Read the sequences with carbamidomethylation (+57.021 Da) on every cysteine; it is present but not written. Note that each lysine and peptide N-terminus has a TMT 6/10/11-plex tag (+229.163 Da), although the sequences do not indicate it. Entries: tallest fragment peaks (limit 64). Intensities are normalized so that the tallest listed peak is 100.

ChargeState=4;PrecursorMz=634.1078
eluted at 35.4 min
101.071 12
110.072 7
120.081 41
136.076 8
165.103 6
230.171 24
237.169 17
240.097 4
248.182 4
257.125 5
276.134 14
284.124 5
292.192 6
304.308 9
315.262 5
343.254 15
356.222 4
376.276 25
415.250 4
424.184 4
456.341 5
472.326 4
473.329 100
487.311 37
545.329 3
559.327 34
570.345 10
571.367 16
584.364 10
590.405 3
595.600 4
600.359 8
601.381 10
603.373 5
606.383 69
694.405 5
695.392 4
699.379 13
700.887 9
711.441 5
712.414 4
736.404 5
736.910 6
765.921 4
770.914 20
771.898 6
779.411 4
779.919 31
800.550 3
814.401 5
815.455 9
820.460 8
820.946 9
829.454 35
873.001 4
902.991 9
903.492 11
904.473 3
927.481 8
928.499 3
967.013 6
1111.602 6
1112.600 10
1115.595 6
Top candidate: GVVDCKPGEASVFQQPK
Confidence: 99%
Modified residues: only the fixed ones | Calculated mass: 2532.3979 Da | Error: +1.7 ppm | Share of listed intensity explained: 57% | Cleavages seen: 10 of 16 | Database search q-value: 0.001 | From protein: Exocyst complex component 2 (Exoc2, O54921) | Protein positions: 634-650 | Taxon: Rattus norvegicus | Neutral mass: 2532.402 Da | Order not fixed by the main ion series: G1-D4, C5-K6, P7-E9
Identified fragments:
101.071 12 = imm. Q
110.072 7 = n/a
120.081 41 = imm. F
136.076 8 = n/a
165.103 6 = n/a
230.171 24 = cleaved tag
237.169 17 = y(2)²⁺
240.097 4 = n/a
248.182 4 = n/a
257.125 5 = internal QQ
276.134 14 = internal FQ
284.124 5 = internal PGE
292.192 6 = n/a
304.308 9 = n/a
315.262 5 = n/a
343.254 15 = n/a
356.222 4 = n/a
376.276 25 = y(1)
415.250 4 = n/a
424.184 4 = n/a
456.341 5 = n/a
472.326 4 = n/a
473.329 100 = y(2)
487.311 37 = n/a
545.329 3 = n/a
559.327 34 = b(6)²⁺
570.345 10 = n/a
571.367 16 = n/a
584.364 10 = y(3)-NH3
590.405 3 = n/a
595.600 4 = n/a
600.359 8 = b(4)
601.381 10 = n/a
603.373 5 = n/a
606.383 69 = n/a
694.405 5 = n/a
695.392 4 = n/a
699.379 13 = n/a
700.887 9 = b(9)²⁺
711.441 5 = y(4)-H2O
712.414 4 = y(4)-NH3
736.404 5 = b(10)²⁺
736.910 6 = b(10)²⁺ iso1
765.921 4 = n/a
770.914 20 = b(11)-H2O²⁺
771.898 6 = n/a
779.411 4 = n/a
779.919 31 = b(11)²⁺
800.550 3 = n/a
814.401 5 = n/a
815.455 9 = n/a
820.460 8 = n/a
820.946 9 = b(12)-NH3²⁺
829.454 35 = b(12)²⁺
873.001 4 = n/a
902.991 9 = b(13)²⁺
903.492 11 = b(13)²⁺ iso1
904.473 3 = n/a
927.481 8 = n/a
928.499 3 = n/a
967.013 6 = b(14)²⁺
1111.602 6 = n/a
1112.600 10 = n/a
1115.595 6 = y(16)-NH3²⁺

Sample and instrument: This sample is of Rattus norvegicus origin. Sample conditions: material: adenohypophysis; multiplexed conditions: negative control and GnRH (gonadorelin) treated. Proteins were cut into peptides with trypsin. Instrument: Q Exactive HF, HCD.